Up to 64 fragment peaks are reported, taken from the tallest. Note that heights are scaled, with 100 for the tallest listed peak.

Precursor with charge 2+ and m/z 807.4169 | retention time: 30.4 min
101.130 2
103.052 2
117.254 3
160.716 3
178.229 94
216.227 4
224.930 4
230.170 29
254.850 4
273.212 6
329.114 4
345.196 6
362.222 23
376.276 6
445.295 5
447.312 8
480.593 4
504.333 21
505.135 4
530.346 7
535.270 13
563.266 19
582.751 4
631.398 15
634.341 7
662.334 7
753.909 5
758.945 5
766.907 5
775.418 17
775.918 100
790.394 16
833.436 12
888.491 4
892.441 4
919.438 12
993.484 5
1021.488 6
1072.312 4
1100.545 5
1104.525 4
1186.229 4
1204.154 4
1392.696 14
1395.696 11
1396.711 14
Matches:
1. (+229.16)-DW(+31.99)VQETM(+15.99)AK(+229.16)	90%
Elemental formula: C64[13C]8H114N14[15N]2O23S | Share of listed intensity explained: 29% | Bond coverage: 7 of 8 | Organism: Rattus norvegicus | Observed mass: 1612.819 Da | Order not fixed by the main ion series: T6-M7
Matched peaks:
whole tag: 230.170
b2: 563.266
p-64^2+: 775.418
b4: 790.394
y4-64: 631.398
a2: 535.270
b5: 919.438
y2: 447.312
b3: 662.334
a3: 634.341
y3-64: 530.346
b1: 345.196
y1: 376.276

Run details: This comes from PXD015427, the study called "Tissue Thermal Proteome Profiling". Sample from Rattus norvegicus. Proteins were digested with trypsin. Peptides were fragmented with HCD and the spectra were recorded on Q Exactive.